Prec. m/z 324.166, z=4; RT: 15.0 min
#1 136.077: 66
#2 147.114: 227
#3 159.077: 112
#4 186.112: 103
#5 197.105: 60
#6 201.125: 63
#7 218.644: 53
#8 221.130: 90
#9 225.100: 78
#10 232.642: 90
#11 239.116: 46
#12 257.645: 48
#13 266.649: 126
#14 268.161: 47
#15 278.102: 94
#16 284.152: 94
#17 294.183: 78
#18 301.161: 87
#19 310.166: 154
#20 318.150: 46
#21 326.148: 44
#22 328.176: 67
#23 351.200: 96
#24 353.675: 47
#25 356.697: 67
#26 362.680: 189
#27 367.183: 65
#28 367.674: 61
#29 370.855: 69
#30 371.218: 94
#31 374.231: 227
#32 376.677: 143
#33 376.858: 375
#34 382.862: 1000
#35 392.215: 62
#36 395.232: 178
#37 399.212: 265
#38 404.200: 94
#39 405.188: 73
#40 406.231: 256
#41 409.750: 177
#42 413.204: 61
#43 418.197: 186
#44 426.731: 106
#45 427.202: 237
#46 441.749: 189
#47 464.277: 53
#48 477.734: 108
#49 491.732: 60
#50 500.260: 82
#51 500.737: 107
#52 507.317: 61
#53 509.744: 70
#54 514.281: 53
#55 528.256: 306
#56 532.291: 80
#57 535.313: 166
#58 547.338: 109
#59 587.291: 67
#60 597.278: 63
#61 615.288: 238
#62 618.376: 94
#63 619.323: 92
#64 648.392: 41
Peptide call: FGRGGAESHTFK
Conf.: 99%
Molecular formula: C57H84N18O17
Share of listed intensity explained: 30%
Bonds covered: 6 of 11
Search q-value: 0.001
Protein match: Cysteine-rich protein 1 (CRIP1, P50238)
Position in protein: 66-77
Taxon: Homo sapiens
Observed mass: 1292.635 Da
Explained peaks: 147.114 y1 | 257.645 y4-18^2+ | 266.649 y4^2+ | 294.183 y2 | 301.161 y5-18^2+ | 310.166 y5^2+ | 326.148 int(SHT) | 328.176 int(GRGG) | 382.862 y11^3+ | 395.232 y3 | 491.732 b10-18^2+ | 500.737 b10^2+ | 514.281 y4-18 | 532.291 y4 | 619.323 y5

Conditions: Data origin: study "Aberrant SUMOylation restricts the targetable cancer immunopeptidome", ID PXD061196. Species of origin: Homo sapiens. The sample: strain: Karpas-1106P; material: cells (cell line); health: primary mediastinal large B-cell lymphoma; extract: HLA class-I bound peptides (W6/32 immunopurification). The peptides under study were measured in the absence of a protease digestion step. Note that the data were acquired on Q Exactive with HCD fragmentation.